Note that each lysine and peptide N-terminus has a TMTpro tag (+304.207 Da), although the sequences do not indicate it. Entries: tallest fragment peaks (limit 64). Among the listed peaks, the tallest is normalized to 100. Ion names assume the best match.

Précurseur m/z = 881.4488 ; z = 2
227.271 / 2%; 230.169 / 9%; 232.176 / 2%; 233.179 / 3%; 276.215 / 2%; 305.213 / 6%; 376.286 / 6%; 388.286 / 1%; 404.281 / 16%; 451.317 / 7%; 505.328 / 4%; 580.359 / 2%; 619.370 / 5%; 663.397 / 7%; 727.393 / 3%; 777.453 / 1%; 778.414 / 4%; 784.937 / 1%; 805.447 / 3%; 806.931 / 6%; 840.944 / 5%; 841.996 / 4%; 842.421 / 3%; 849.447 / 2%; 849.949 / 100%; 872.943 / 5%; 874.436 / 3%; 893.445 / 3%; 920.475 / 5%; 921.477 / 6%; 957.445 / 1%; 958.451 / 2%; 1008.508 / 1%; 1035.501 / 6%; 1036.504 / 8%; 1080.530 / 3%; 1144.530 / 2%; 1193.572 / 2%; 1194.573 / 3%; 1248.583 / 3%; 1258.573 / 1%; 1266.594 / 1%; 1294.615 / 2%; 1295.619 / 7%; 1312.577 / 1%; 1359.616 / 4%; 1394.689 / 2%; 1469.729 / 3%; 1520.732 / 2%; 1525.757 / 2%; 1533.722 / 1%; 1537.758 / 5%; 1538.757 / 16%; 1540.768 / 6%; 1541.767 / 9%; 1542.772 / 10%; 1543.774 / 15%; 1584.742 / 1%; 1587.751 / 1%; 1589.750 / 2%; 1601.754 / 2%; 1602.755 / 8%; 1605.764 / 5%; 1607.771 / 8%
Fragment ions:
ion	m/z
y1 +K	451.32
y2 +E	580.36
y3 +M[Oxidation]	727.39
y4 +D	842.42
y5 +D	957.45
b1 +V	404.28
b2 +T	505.33
b3 +N	619.37
b4 +W	805.45
b5 +D	920.48
b6 +D	1035.50
y3-CH4SO	663.40
y5-CH4SO	893.45
y7-CH4SO	1193.57
y8-CH4SO	1294.62
a1	376.29
a4	777.45
p-CH4SO(2+)	849.45
whole tag	305.21
b5 13C	921.48
Likeliest peptide: VTNWDDM[Oxidation]EK (high, 99%)
Modifications: oxidation on M7
Precursor error: -4.0 ppm
Neutral mass: 1760.883 Da
Cleavage: one end was not made by the enzyme

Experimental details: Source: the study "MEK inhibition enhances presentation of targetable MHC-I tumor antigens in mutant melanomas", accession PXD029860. The sample was obtained from Homo sapiens. Experimental condition: strain: SK-MEL-28; material: melanoma cells. The digest was prepared with trypsin. Acquired on Orbitrap Exploris 480 with HCD.